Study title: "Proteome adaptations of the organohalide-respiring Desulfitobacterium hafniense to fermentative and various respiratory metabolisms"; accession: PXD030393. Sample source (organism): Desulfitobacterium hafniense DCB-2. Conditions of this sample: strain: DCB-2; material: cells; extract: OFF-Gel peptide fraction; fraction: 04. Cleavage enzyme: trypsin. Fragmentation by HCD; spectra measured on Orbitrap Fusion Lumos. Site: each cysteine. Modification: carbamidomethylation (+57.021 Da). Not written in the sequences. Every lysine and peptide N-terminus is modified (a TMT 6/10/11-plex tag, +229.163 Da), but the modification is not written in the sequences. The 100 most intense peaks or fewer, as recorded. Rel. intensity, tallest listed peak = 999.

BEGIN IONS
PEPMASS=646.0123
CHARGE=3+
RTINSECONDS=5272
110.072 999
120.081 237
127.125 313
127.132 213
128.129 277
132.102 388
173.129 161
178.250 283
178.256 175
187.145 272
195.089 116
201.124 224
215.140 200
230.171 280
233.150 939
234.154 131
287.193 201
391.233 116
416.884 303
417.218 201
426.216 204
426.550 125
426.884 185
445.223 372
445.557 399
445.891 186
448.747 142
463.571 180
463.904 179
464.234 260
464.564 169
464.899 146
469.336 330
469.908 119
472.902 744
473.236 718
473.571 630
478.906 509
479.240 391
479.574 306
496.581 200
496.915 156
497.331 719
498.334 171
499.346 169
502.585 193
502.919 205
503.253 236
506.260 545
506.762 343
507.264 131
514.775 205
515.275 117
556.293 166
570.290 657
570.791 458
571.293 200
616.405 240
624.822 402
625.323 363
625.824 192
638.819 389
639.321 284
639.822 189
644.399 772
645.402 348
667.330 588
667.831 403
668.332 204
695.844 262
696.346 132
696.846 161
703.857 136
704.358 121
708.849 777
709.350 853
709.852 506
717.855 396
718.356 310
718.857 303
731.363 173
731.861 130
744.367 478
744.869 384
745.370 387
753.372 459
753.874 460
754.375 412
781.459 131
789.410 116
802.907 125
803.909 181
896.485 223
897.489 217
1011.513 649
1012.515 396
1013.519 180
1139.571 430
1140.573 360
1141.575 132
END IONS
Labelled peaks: 110.072 is imm H, 233.150 is y2, 709.350 is b11-H2O²⁺ 13C, 708.849 is b11-H2O²⁺, 644.399 is b4, 497.331 is b3, 570.290 is b8²⁺, 1011.513 is b7, 667.330 is b10²⁺, 506.260 is b7²⁺, 709.852 is b11-H2O²⁺ 13C2, 744.367 is b12-H2O²⁺, 753.874 is b12²⁺ 13C, 753.372 is b12²⁺, 570.791 is b8²⁺ 13C, 1139.571 is b8, 754.375 is b12²⁺ 13C2, 667.831 is b10²⁺ 13C, 1012.515 is b7 13C, 717.855 is b11²⁺, 638.819 is b9²⁺, 132.102 is y1, 745.370 is b12-H2O²⁺ 13C2, 744.869 is b12-H2O²⁺ 13C, 1140.573 is b8 13C, 645.402 is b4 13C, 506.762 is b7²⁺ 13C, 469.336 is a3, 127.125 is reporter ion, 718.356 is b11²⁺ 13C, 718.857 is b11²⁺ 13C2, 639.321 is b9²⁺ 13C, 230.171 is tag ion, 128.129 is reporter ion, 616.405 is a4, 120.081 is imm F, 201.124 is int(VT), 896.485 is b6, 897.489 is b6 13C, 127.132 is reporter ion, 668.332 is b10²⁺ 13C2, 287.193 is b1, 215.140 is y2-H2O, 571.293 is b8²⁺ 13C2, 639.822 is b9²⁺ 13C2, 1013.519 is b7 13C2, 498.334 is b3 13C, 173.129 is int(VT-CO), 448.747 is b6²⁺, 1141.575 is b8 13C2, 234.154 is y2 13C, 507.264 is b7²⁺ 13C2, 781.459 is b5, 802.907 is b13²⁺, 391.233 is b5²⁺, 195.089 is int(HG)
Peptide call: GPIFHDDQHGTAVVTL (almost certain)
Modified residues: only the fixed ones | Elemental formula: C84[13C]4H135N22[15N]O26 | Share of listed intensity explained: 65% | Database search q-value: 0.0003 | Protein's organism: Desulfitobacterium hafniense | Observed mass: 1935.015 Da | Termini: one end was not made by the enzyme